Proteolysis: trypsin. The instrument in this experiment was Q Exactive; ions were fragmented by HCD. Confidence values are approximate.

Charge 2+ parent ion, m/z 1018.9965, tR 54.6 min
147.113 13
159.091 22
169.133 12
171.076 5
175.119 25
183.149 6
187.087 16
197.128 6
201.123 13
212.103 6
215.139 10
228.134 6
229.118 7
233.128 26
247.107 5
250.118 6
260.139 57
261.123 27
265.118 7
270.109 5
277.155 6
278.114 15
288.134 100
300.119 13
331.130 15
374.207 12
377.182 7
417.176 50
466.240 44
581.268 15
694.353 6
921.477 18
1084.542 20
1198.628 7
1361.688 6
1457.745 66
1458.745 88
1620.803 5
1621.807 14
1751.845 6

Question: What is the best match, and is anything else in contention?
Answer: TWEYPYLYNLIDQYR - secure, 99%

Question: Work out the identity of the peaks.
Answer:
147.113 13 ?
159.091 22 Imm-W
169.133 12 ?
171.076 5 ?
175.119 25 y1
183.149 6 ?
187.087 16 ?
197.128 6 ?
201.123 13 int. ID-CO
212.103 6 ?
215.139 10 ?
228.134 6 int. NL
229.118 7 int. ID
233.128 26 int. YP-CO
247.107 5 ?
250.118 6 int. YN-CO
260.139 57 a2
261.123 27 int. YP
265.118 7 ?
270.109 5 ?
277.155 6 int. YL
278.114 15 int. YN
288.134 100 b2
300.119 13 ?
331.130 15 ?
374.207 12 int. PYL
377.182 7 ?
417.176 50 b3
466.240 44 y3
581.268 15 y4
694.353 6 y5
921.477 18 y7
1084.542 20 y8
1198.628 7 ?
1361.688 6 ?
1457.745 66 y11
1458.745 88 y11+i
1620.803 5 y12
1621.807 14 ?
1751.845 6 ?

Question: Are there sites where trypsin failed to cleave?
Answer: It has none.

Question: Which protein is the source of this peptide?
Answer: Uncharacterized protein (COEU31_24580, A0AAI9K692, Coprococcus eutactus), residues 253 to 267 (not unique: other genes encoding it, 13).

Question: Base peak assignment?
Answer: Peak at m/z 288.134, assigned b2: the first 2 residues (TW), charge 1+.

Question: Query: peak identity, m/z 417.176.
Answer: Peak at m/z 417.176, assigned b3: the first 3 residues (TWE), charge 1+.